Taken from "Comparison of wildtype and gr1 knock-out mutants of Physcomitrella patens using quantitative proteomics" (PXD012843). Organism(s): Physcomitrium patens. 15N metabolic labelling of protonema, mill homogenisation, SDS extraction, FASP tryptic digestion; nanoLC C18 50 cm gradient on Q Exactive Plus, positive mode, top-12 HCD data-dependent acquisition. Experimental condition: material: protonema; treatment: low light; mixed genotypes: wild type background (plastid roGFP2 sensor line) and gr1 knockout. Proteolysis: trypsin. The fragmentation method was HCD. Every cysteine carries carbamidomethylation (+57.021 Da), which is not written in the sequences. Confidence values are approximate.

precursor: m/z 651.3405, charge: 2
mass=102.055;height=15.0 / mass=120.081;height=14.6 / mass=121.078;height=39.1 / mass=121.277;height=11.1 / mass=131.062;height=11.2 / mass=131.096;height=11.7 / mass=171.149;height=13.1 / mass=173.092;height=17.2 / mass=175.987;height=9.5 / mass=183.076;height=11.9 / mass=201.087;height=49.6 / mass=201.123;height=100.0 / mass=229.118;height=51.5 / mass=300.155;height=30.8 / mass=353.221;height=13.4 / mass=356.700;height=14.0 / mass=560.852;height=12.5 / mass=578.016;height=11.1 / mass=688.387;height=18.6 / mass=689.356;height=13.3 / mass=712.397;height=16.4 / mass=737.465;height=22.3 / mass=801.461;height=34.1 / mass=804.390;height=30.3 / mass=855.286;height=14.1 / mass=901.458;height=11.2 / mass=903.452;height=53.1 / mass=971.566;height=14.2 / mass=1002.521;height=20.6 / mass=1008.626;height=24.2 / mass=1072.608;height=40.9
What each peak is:
689.356 → y6
804.390 → y7 +D
903.452 → y8 +V
1002.521 → y9 +V
201.087 → b2 +EA
300.155 → b3 +V
183.076 → b2-18
102.055 → a1
173.092 → a2
Best candidate: EAVVVDAAWDVK 0.90
Modified residues: none
Chemical formula: C59H92N14O19
Theoretical neutral mass: 1300.6663 Da
Error: +0.1 ppm
Explained intensity: 32%
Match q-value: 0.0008